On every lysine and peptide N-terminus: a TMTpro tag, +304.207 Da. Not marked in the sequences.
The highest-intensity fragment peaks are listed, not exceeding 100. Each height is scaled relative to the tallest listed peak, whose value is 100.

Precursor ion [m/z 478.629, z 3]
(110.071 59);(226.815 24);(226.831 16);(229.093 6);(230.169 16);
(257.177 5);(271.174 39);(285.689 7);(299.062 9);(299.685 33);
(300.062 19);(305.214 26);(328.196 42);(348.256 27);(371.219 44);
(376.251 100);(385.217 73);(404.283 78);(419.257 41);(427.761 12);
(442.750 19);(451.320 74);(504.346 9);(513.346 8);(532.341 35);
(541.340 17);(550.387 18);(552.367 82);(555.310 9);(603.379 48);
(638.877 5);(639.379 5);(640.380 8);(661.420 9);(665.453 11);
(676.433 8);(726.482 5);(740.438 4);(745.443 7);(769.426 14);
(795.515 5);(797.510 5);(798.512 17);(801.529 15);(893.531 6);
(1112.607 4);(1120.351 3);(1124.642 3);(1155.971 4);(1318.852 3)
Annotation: Imm-H = 110.071, int. GGN = 229.093, b2++ = 271.174, b3++ = 299.685, whole tag = 305.214, b4++ = 328.196, b5++ = 385.217, b1+ = 404.283, y1+ = 451.320, a2+ = 513.346, b2+ = 541.340, y2+ = 552.367, y3+ = 665.453, b5+ = 769.426, y6+ = 893.531
Peptide: VHGGNITK (prob. 99%)
Calculated monoisotopic mass: 1432.8647 Da
Matched intensity: 50%
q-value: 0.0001

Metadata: Proteolysis was carried out with trypsin. Which instrument? Orbitrap Fusion Lumos.